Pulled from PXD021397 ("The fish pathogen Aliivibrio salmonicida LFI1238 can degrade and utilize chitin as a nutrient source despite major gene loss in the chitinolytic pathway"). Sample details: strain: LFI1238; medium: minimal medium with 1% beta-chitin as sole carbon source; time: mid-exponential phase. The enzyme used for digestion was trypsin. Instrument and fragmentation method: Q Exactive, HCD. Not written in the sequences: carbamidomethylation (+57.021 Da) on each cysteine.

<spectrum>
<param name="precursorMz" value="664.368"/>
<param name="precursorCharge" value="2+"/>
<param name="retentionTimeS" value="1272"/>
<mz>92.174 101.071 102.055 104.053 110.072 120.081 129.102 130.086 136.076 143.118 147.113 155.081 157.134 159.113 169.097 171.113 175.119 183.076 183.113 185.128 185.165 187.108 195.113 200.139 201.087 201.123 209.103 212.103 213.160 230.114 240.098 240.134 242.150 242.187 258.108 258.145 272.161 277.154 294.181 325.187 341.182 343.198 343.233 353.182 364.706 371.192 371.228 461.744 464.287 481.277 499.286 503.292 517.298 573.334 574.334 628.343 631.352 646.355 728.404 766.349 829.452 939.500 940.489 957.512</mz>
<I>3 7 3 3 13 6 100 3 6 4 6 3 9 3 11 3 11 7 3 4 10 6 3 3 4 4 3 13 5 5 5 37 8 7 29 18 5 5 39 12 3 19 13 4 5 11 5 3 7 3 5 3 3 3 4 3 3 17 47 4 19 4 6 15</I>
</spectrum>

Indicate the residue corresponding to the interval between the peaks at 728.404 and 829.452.
Spacing 101.048 -> threonine (T), residue mass 101.048.

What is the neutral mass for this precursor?
The m/z less the proton mass (1.00728), all multiplied by 2, is 1326.721 Da.

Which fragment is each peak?
175.119 = y1 +R, 503.292 = y5, 574.334 = y6 +A, 631.352 = y7 +G, 728.404 = y8 +P, 364.706 = y8^2+, 829.452 = y9 +T, 957.512 = y10 +Q, 187.108 = b2 +VS, 258.145 = b3 +A, 371.228 = b4 +I, 499.286 = b5 +Q, 939.500 = y10-H2O, 940.489 = y10-NH3, 169.097 = b2-H2O, 240.134 = b3-H2O, 481.277 = b5-H2O, 159.113 = a2, 343.233 = a4, 242.150 = GAL internal, 272.161 = SAI internal, 325.187 = IQT-H2O internal, 343.198 = IQT internal, 101.071 = Imm-Q

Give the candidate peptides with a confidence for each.
VSAIQTPGASGALR (high)